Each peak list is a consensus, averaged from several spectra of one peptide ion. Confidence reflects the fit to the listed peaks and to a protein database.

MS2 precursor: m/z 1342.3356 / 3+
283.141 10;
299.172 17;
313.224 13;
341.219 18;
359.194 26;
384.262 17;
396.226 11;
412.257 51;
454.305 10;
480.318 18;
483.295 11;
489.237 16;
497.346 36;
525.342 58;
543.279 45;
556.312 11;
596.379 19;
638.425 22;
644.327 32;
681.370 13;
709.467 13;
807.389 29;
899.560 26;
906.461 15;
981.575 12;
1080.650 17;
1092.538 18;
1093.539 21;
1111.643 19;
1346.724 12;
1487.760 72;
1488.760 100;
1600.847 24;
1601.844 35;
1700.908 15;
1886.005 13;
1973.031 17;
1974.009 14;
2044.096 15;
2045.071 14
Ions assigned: y10 2+ = 556.312, y13-NH3 2+ = 681.370, y8 = 899.560, y10 = 1111.643
Call: LTPYLDELGFN[Deamidated]LVGYGC[Carbamidomethyl]TTC[Carbamidomethyl]IGNSGPLPDPIETAIKK
Estimated probability: 30%
Close rivals: LTPYLDELGFNLVGYGC[Carbamidomethyl]TTC[Carbamidomethyl]IGN[Deamidated]SGPLPDPIETAIKK - 25%; none of these - 45%

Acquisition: The sample comes from Escherichia coli. Acquired with HCD fragmentation.